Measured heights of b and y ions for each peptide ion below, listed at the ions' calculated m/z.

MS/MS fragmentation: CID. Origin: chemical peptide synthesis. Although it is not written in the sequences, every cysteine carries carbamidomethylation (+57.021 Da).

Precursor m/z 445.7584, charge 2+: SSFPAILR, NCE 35
716.445  24% <y6>,
603.314  2% <b6>,
569.377  100% <y5>,
472.324  4% <y4>,
419.193  2% <b4>,
402.242  4% <y7++>,
401.287  5% <y3>,
358.726  79% <y6++>,
322.140  11% <b3>,
288.203  6% <y2>,
285.192  18% <y5++>,
175.119  12% <y1>

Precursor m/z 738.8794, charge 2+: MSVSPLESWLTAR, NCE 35
1345.711  2% <y12>,
1302.640  1% <b12>,
1258.679  6% <y11>,
1231.603  2% <b11>,
1159.611  39% <y10>,
1130.555  4% <b10>,
1072.579  100% <y9>,
1017.471  3% <b9>,
975.526  7% <y8>,
862.442  13% <y7>,
831.392  2% <b8>,
733.399  19% <y6>,
673.359  7% <y12++>,
646.367  9% <y5>,
629.843  13% <y11++>,
615.317  4% <b6>,
580.309  31% <y10++>,
536.793  42% <y9++>,
502.233  1% <b5>,
488.267  2% <y8++>,
460.288  9% <y4>,
405.180  18% <b4>,
367.203  5% <y6++>,
347.204  12% <y3>,
318.148  5% <b3>,
246.156  3% <y2>,
219.080  2% <b2>

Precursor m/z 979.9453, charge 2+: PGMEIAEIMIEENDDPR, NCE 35
1784.772  3% <b16>,
1687.719  100% <b15>,
1673.769  3% <y14>,
1572.692  12% <b14>,
1544.726  10% <y13>,
1457.665  5% <b13>,
1431.642  38% <y12>,
1360.605  31% <y11>,
1343.622  16% <b12>,
1231.562  35% <y10>,
1214.580  26% <b11>,
1118.478  92% <y9>,
1085.537  42% <b10>,
987.438  22% <y8>,
972.453  4% <b9>,
931.419  3% <y16++>,
902.908  3% <y15++>,
874.354  68% <y7>,
841.412  61% <b8>,
837.388  3% <y14++>,
772.867  4% <y13++>,
745.311  27% <y6>,
728.328  34% <b7>,
716.325  2% <y12++>,
680.806  2% <y11++>,
616.269  15% <y5>,
599.286  26% <b6>,
528.249  17% <b5>,
502.226  2% <y4>,
415.165  18% <b4>,
387.199  7% <y3>,
272.172  3% <y2>

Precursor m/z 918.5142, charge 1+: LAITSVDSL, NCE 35
805.430  8% <y8>,
787.420  65% <b8>,
734.393  59% <y7>,
700.388  59% <b7>,
621.309  100% <y6>,
585.361  56% <b6>,
520.261  14% <y5>,
486.292  9% <b5>,
433.229  2% <y4>,
399.260  7% <b4>,
334.161  2% <y3>,
298.213  2% <b3>

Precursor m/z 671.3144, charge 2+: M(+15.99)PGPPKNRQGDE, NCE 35
1097.533  8% <y10>,
1040.512  17% <y9>,
943.459  10% <y8>,
894.461  3% <b8>,
846.406  2% <y7>,
718.311  7% <y6>,
624.317  2% <b6>,
604.269  4% <y5>,
597.788  45% <b11++>,
549.270  100% <y10++>,
540.274  13% <b10++>,
520.760  33% <y9++>,
511.764  4% <b9++>,
472.233  4% <y8++>,
448.167  2% <y4>,
399.170  1% <b4>,
302.117  2% <b3>,
245.095  4% <b2>

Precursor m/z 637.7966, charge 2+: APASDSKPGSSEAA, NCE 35
1114.501  8% <b12>,
1106.496  37% <y12>,
1035.459  39% <y11>,
985.458  6% <b11>,
948.427  17% <y10>,
898.427  10% <b10>,
833.400  58% <y9>,
811.394  7% <b9>,
754.373  5% <b8>,
746.368  14% <y8>,
657.320  51% <b7>,
618.273  100% <y7>,
602.278  77% <y13++>,
593.273  96% <b13++>,
557.754  55% <b12++>,
553.752  15% <y12++>,
529.225  23% <b6>,
521.220  7% <y6>,
518.233  6% <y11++>,
493.233  5% <b11++>,
464.199  2% <y5>,
442.193  34% <b5>,
417.204  2% <y9++>,
406.201  4% <b9++>,
377.167  3% <y4>,
373.688  2% <y8++>,
329.164  3% <b7++>,
327.166  9% <b4>,
290.135  2% <y3>,
240.134  9% <b3>

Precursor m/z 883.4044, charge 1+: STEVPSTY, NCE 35
702.330  25% <b7>,
695.325  1% <y6>,
601.283  4% <b6>,
566.282  5% <y5>,
514.251  2% <b5>,
467.214  100% <y4>,
417.198  3% <b4>,
283.129  3% <y2>